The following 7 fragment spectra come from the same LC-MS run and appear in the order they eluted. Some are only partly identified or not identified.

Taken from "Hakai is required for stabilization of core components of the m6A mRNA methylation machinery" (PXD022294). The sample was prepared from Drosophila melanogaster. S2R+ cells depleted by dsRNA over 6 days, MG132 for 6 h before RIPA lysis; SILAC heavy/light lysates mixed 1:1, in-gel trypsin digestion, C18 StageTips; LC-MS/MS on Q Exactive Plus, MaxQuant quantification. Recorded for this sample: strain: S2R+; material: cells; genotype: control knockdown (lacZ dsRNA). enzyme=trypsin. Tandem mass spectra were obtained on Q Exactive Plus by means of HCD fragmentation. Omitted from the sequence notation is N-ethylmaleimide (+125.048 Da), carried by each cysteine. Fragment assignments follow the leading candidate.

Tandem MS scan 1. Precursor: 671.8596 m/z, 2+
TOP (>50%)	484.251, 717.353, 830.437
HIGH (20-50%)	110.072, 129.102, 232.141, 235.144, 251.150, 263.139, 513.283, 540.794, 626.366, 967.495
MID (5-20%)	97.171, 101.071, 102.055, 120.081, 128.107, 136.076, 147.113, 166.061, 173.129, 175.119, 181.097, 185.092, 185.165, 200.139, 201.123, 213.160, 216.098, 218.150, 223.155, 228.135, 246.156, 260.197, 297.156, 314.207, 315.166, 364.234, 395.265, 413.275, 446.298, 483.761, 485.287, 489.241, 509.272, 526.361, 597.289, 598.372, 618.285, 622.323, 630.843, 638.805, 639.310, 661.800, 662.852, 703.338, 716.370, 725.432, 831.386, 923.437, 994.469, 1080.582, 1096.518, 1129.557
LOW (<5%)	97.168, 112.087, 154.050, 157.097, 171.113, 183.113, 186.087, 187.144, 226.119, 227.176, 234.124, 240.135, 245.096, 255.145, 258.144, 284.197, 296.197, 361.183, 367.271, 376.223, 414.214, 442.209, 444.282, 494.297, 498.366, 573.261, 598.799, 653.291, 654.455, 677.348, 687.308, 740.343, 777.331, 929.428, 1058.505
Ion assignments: [(175.12, "y_1+"), (232.14, "y_2+"), (361.18, "y_3+"), (489.24, "y_4+"), (618.29, "y_5+"), (717.35, "y_6+"), (830.44, "y_7+"), (967.50, "y_8+"), (484.25, "y_8++"), (1080.58, "y_9+"), (540.79, "y_9++"), (622.32, "y_10++"), (263.14, "b_2+"), (376.22, "b_3+"), (513.28, "b_4+"), (626.37, "b_5+"), (725.43, "b_6+"), (235.14, "a_2+"), (485.29, "a_4+"), (598.37, "a_5+"), (662.85, "parent-H2O++"), (185.17, "IV-CO internal"), (213.16, "IV internal"), (223.16, "IH-CO internal"), (251.15, "IH internal"), (364.23, "IHI internal"), (414.21, "YIH internal"), (101.07, "Imm-Q"), (102.06, "Imm-E"), (110.07, "Imm-H"), (112.09, "Imm-R-NH3"), (136.08, "Imm-Y")]
Putative peptide: VYIHIVEQQ[+0.9840]GR
Est. probability: 95%
Bonds covered: 10 of 10
Protein's organism: Drosophila melanogaster

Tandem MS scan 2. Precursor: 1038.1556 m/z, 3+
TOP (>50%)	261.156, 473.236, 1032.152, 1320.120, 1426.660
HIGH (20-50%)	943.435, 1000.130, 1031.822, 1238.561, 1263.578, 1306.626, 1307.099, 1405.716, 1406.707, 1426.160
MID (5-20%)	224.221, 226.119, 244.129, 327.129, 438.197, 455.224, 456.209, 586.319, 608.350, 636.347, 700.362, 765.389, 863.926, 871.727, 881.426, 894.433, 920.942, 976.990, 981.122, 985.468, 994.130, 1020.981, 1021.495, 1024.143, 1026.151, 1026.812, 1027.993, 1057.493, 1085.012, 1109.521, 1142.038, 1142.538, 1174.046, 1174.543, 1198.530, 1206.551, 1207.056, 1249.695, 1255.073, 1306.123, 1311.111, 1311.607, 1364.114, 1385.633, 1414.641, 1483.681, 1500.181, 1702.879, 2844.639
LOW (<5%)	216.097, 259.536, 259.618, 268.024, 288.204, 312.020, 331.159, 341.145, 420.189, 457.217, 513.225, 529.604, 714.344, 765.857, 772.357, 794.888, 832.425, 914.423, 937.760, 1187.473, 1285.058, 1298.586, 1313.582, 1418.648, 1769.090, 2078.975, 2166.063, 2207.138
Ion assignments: [(261.16, "y_2+"), (473.24, "y_4+"), (586.32, "y_5+"), (700.36, "y_6+"), (1142.54, "y_10+"), (1385.63, "y_12+"), (1027.99, "y_18++"), (1109.52, "y_19++"), (1174.05, "y_20++"), (1238.56, "y_21++"), (1307.10, "y_22++"), (1364.11, "y_23++"), (1414.64, "y_24++"), (943.44, "y_24+++"), (981.12, "y_25+++"), (1000.13, "y_26+++"), (636.35, "b_6+"), (765.39, "b_7+"), (894.43, "b_8+"), (1057.49, "b_9+"), (863.93, "b_15++"), (920.94, "b_16++"), (985.47, "b_17++"), (1020.98, "b_18++"), (1085.01, "b_19++"), (1142.04, "b_20++"), (1206.55, "b_21++"), (1263.58, "b_22++"), (1320.12, "b_23++"), (1426.16, "b_25++"), (244.13, "y_2-NH3+"), (455.22, "y_4-H2O+"), (456.21, "y_4-NH3+"), (1298.59, "y_22-NH3++"), (1255.07, "b_22-NH3++"), (1311.11, "b_23-H2O++"), (1311.61, "b_23-NH3++"), (608.35, "a_6+"), (1031.82, "parent-H2O+++"), (1032.15, "parent-NH3+++"), (216.10, "TN internal"), (327.13, "PDN internal"), (1174.54, "y_20++ M+1"), (1207.06, "b_21++ M+1"), (1426.66, "b_25++ M+1")]
Putative peptide: IGITNHEEYGLVREDNEAQNENLPDNK picked at isotope +1
Est. probability: 99%
Bonds covered: 19 of 26
Protein's organism: Drosophila melanogaster

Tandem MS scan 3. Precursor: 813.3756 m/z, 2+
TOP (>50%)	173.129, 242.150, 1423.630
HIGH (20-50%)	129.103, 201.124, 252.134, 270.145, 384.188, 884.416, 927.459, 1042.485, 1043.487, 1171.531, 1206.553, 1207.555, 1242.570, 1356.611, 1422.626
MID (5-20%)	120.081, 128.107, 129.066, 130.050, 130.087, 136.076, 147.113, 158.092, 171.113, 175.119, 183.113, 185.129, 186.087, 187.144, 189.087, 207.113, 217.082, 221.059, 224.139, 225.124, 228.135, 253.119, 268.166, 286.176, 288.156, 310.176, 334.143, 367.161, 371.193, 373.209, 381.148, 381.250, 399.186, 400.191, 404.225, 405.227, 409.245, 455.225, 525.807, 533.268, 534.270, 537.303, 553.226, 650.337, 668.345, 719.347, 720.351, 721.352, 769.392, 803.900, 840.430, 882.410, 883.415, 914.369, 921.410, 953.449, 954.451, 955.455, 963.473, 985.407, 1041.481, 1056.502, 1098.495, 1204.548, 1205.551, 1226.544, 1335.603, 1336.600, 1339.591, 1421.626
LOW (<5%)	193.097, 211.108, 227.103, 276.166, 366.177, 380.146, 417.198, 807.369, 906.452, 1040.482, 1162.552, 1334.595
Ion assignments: -
Putative peptide: no reliable match

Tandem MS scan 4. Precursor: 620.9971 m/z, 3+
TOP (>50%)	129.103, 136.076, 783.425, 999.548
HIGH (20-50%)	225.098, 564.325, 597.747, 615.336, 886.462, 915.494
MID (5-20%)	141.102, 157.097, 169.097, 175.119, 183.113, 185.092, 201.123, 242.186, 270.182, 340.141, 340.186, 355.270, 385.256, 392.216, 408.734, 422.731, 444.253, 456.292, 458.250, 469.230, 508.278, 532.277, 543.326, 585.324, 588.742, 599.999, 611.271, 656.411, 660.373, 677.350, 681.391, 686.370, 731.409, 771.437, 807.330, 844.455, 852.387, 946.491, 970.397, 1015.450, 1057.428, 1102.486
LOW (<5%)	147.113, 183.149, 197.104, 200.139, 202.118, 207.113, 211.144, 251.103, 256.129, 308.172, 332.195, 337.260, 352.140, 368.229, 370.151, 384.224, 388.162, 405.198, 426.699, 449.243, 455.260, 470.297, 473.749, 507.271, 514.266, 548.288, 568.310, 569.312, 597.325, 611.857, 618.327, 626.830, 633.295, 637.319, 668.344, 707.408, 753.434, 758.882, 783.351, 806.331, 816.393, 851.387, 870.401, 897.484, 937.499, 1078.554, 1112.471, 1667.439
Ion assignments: [(147.11, "y_1+"), (405.20, "y_3+"), (615.34, "y_5+"), (308.17, "y_5++"), (686.37, "y_6+"), (783.43, "y_7+"), (392.22, "y_7++"), (946.49, "y_8+"), (473.75, "y_8++"), (185.09, "b_2+"), (256.13, "b_3+"), (384.22, "b_4+"), (568.31, "b_6+"), (681.39, "b_7+"), (844.46, "b_8+"), (422.73, "b_8++"), (915.49, "b_9+"), (458.25, "b_9++"), (1078.55, "b_10+"), (129.10, "y_1-H2O+"), (597.33, "y_5-H2O+"), (332.20, "b_7-H2O++"), (897.48, "b_9-H2O+"), (449.24, "b_9-H2O++"), (157.10, "a_2+"), (340.19, "PLE internal"), (368.23, "AAKP internal"), (469.23, "PLEE internal"), (508.28, "PAPLE internal"), (532.28, "PSLYA internal"), (637.32, "PAPLEE internal"), (136.08, "Imm-Y")]
Putative peptide: [+26.0157]-SAAKPSLYAYPAPLEEK
Est. probability: 75%
Alternatives: other 25%

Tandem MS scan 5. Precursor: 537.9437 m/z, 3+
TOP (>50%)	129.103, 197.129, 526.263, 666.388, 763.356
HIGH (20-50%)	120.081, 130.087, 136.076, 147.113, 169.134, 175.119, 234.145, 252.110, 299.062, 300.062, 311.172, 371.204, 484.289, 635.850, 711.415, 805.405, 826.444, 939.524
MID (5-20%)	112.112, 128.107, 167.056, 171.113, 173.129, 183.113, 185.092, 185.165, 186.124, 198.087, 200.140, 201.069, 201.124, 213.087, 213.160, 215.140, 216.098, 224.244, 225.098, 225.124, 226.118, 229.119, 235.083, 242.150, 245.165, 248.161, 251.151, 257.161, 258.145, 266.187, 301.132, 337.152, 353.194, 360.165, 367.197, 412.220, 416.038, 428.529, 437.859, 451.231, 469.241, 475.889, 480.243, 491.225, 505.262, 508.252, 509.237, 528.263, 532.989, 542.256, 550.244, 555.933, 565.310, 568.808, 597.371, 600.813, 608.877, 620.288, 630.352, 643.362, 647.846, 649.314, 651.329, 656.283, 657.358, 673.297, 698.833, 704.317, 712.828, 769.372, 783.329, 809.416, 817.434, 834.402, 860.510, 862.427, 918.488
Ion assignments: [(147.11, "y_1+"), (234.15, "y_2+"), (371.20, "y_3+"), (484.29, "y_4+"), (597.37, "y_5+"), (711.42, "y_6+"), (826.44, "y_7+"), (939.52, "y_8+"), (651.33, "y_12++"), (197.13, "b_2+"), (311.17, "b_3+"), (412.22, "b_4+"), (469.24, "b_5+"), (526.26, "b_6+"), (673.30, "b_7+"), (129.10, "y_1-H2O+"), (130.09, "y_1-NH3+"), (353.19, "y_3-H2O+"), (809.42, "y_7-NH3+"), (451.23, "b_5-H2O+"), (508.25, "b_6-H2O+"), (509.24, "b_6-NH3+"), (112.11, "a_1+"), (169.13, "a_2+"), (198.09, "TGG-H2O internal"), (216.10, "TGG internal")]
Putative peptide: [+26.0157]-IGNTGGM[+15.9949]LDNILHSK
Est. probability: 85%
Alternatives: other 15%
Bonds covered: 13 of 14

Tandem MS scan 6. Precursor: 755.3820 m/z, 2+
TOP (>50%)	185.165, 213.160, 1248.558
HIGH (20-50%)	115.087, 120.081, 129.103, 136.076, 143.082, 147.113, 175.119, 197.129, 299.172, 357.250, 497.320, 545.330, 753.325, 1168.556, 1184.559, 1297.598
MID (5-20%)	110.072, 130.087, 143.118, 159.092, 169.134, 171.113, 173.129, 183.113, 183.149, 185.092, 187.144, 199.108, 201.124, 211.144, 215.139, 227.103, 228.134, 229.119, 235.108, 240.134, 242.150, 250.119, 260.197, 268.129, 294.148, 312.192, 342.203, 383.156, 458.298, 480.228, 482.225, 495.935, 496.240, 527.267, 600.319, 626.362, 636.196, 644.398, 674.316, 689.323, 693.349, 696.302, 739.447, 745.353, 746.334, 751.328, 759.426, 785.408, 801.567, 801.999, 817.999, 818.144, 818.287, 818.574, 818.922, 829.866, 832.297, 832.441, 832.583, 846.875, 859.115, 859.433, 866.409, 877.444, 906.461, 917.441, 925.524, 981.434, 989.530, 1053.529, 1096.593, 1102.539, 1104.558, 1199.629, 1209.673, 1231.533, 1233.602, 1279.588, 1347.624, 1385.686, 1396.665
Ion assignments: [(147.11, "y_1+"), (260.20, "y_2+"), (357.25, "y_3+"), (458.30, "y_4+"), (545.33, "y_5+"), (644.40, "y_6+"), (759.43, "y_7+"), (906.46, "y_8+"), (1053.53, "y_9+"), (527.27, "y_9++"), (1168.56, "y_10+"), (1297.60, "y_11+"), (1396.67, "y_12+"), (213.16, "b_2+"), (342.20, "b_3+"), (751.33, "b_6+"), (129.10, "y_1-H2O+"), (130.09, "y_1-NH3+"), (989.53, "y_9-CH4SO+"), (1104.56, "y_10-CH4SO+"), (1233.60, "y_11-CH4SO+"), (1279.59, "y_11-H2O+"), (185.17, "a_2+"), (312.19, "TPL internal"), (120.08, "Imm-F")]
Putative peptide: IVQ[+0.9840]DFM[+15.9949]DVSTPLK
Est. probability: 99%
Bonds covered: 12 of 12
Protein's organism: Drosophila melanogaster

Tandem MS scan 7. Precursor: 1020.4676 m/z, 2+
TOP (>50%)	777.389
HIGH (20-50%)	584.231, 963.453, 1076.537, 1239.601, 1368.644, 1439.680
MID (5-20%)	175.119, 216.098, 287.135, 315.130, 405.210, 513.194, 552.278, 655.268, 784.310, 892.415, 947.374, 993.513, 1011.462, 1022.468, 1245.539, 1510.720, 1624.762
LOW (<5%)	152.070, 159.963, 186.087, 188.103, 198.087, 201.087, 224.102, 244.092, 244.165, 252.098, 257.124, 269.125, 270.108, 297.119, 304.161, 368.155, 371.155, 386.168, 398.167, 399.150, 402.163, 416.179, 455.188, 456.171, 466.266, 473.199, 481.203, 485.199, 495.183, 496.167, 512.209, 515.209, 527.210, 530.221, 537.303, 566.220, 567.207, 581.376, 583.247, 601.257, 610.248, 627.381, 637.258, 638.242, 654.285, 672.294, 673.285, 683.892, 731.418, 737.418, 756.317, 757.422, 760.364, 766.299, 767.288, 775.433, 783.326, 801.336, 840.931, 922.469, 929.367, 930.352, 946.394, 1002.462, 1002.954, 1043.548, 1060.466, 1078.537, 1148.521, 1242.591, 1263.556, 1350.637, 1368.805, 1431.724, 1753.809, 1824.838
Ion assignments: [(175.12, "y_1+"), (304.16, "y_2+"), (405.21, "y_3+"), (552.28, "y_4+"), (777.39, "y_6+"), (892.42, "y_7+"), (963.45, "y_8+"), (1076.54, "y_9+"), (1239.60, "y_10+"), (1368.64, "y_11+"), (1439.68, "y_12+"), (1510.72, "y_13+"), (1624.76, "y_14+"), (1753.81, "y_15+"), (1824.84, "y_16+"), (216.10, "b_2+"), (287.14, "b_3+"), (416.18, "b_4+"), (530.22, "b_5+"), (601.26, "b_6+"), (672.29, "b_7+"), (801.34, "b_8+"), (1148.52, "b_11+"), (1263.56, "b_12+"), (760.36, "y_6-NH3+"), (1350.64, "y_11-H2O+"), (198.09, "b_2-H2O+"), (269.13, "b_3-H2O+"), (270.11, "b_3-NH3+"), (398.17, "b_4-H2O+"), (399.15, "b_4-NH3+"), (512.21, "b_5-H2O+"), (513.19, "b_5-NH3+"), (583.25, "b_6-H2O+"), (584.23, "b_6-NH3+"), (654.29, "b_7-H2O+"), (655.27, "b_7-NH3+"), (783.33, "b_8-H2O+"), (784.31, "b_8-NH3+"), (946.39, "b_9-H2O+"), (947.37, "b_9-NH3+"), (1060.47, "b_10-NH3+"), (1245.54, "b_12-H2O+"), (188.10, "a_2+"), (1011.46, "parent-H2O++"), (186.09, "NA internal"), (201.09, "AE internal"), (244.09, "EN internal"), (257.12, "NAA internal"), (297.12, "AEN-H2O internal"), (315.13, "AEN internal"), (386.17, "AENA internal"), (402.16, "SAEN internal")]
Putative peptide: QSAENAAQ[+0.9840]YIADPQFTER
Est. probability: 99%
Bonds covered: 15 of 17
Protein's organism: Drosophila melanogaster